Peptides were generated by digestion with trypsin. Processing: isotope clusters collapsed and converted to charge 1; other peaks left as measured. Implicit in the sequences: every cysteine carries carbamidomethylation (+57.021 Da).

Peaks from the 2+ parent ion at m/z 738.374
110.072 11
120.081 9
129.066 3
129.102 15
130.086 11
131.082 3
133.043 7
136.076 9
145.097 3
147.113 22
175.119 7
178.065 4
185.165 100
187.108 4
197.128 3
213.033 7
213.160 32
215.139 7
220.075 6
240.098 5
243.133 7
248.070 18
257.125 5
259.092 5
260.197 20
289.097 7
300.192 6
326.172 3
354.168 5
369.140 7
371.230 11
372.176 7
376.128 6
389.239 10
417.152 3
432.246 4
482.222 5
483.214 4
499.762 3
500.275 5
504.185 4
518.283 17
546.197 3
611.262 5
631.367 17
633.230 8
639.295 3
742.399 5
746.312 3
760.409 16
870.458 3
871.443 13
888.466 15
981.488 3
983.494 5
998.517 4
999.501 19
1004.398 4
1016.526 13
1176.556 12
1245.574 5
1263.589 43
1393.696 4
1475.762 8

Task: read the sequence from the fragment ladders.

The precursor's neutral mass is 1474.733 Da, given m/z 738.374 and charge 2+.

y series, C-terminal residue first, counted from water plus a proton (19.018):
y1 147.113: +128.095 = K
y2 260.197: +113.084 = L/I
y3 389.239: +129.042 = E
y4 518.283: +129.044 = E
y5 631.367: +113.084 = L/I
y6 760.409: +129.042 = E
y7 888.466: +128.057 = Q
y8 1016.526: +128.060 = Q
y9 1176.556: +160.030 = C(+57.02)
y10 1263.589: +87.033 = S
Subtracting the last y ion from MH+: 212.15 = a gap that could be L/I + V

Starting from a proton (1.007), the b series reads from the N-terminus:
b2 213.160: +212.153 = a gap that could be L/I + V
b3 300.192: +87.032 = S

Putting the steps together: <212.153>SCQQELEELK. This is not a full sequence. L stands for leucine or isoleucine, which have the same mass.

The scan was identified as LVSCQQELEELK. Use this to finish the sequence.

212.153 Da is LV, whose residues add up to 212.152.
The whole peptide comes to 1474.734 Da, against 1474.733 measured.

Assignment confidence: very strong
Annotated peaks:
- 185.165: a2
- 1263.589: y10
- 213.160: b2
- 147.113: y1
- 260.197: y2
- 999.501: y8-17
- 248.070: int(SC)
- 631.367: y5
- 518.283: y4
- 760.409: y6
- 129.102: y1-18
- 888.466: y7
- 871.443: y7-17
- 1016.526: y8
- 1176.556: y9
- 130.086: y1-17
- 371.230: y3-18
- 389.239: y3
- 372.176: int(ELE)
- 243.133: int(EL)
- 215.139: int(EL-28)
- 133.043: imm C(cam)
- 289.097: int(CQ)
- 376.128: int(SCQ)
- 220.075: int(SC-28)
- 300.192: b3
- 500.275: y4-18
- 259.092: int(EE)
- 1245.574: y10-18
- 742.399: y6-18
- 257.125: int(QQ)
- 354.168: int(ELE-18)
- 504.185: int(SCQQ)
- 187.108: int(VS)
- 998.517: y8-18
- 499.762: y8-18^2+
- 870.458: y7-18
- 546.197: int(CQQE)
- 417.152: int(CQQ)